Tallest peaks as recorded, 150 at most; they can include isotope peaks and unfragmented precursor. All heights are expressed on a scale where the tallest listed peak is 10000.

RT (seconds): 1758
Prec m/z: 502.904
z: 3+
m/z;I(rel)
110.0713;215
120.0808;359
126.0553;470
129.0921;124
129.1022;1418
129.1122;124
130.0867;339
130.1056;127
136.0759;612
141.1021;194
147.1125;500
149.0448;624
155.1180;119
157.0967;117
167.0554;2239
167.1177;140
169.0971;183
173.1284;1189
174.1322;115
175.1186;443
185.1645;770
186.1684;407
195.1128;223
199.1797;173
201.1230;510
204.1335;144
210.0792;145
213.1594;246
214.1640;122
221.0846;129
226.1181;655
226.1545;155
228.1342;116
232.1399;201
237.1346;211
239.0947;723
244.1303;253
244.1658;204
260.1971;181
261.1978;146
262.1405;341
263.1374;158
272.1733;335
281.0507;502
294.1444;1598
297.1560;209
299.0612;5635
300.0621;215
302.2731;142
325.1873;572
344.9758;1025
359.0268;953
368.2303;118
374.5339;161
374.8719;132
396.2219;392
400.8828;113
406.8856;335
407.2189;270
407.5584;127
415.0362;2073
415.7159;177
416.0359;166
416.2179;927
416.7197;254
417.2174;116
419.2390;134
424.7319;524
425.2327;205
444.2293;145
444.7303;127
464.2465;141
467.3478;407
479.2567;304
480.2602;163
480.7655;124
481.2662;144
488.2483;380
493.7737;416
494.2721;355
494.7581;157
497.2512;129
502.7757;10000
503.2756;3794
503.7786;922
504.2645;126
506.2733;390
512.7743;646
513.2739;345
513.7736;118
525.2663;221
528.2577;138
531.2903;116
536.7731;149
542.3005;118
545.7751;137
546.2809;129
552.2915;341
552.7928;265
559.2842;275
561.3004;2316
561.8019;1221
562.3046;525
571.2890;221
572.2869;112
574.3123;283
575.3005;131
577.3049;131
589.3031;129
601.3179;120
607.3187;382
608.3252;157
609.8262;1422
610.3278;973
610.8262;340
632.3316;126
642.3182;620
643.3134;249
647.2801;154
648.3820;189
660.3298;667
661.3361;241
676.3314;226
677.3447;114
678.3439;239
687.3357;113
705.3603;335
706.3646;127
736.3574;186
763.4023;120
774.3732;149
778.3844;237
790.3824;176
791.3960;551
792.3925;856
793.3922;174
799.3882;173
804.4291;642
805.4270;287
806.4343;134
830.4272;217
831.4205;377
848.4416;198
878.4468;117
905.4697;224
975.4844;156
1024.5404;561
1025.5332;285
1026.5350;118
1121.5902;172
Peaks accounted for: 175.12 is y1 +R | 272.17 is y2 +P | 419.24 is y3 +F | 506.27 is y4 +S | 607.32 is y5 +T | 736.36 is y6 +E | 237.13 is b2 +VH | 528.26 is b4 +YQ | 589.30 is y5-H2O | 110.07 is imm. H | 120.08 is imm. F | 129.11 is imm. R | 136.08 is imm. Y | 608.33 is y5 iso1
Proposed peptide: VHYQDQETSFPR
Posterior probability: 90%
Alternatives: n/a
PTMs: none
Chemical formula: C66H95N19O22
Theoretical neutral mass: 1505.6899 Da
Cleavages seen: 8 of 11
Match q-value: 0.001
Source protein: Diacylglycerol kinase iota (Dgki, D3YWQ0)
Protein's organism: Mus musculus
Precursor neutral mass: 1505.690 Da
Residues whose order the peaks leave open: V1-H2, Y3-Q4, D5-Q6

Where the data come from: The sample was sourced from Mus musculus. Proteins were subjected to digestion with trypsin. For these measurements the instrument was Q Exactive HF and fragmentation was done by HCD.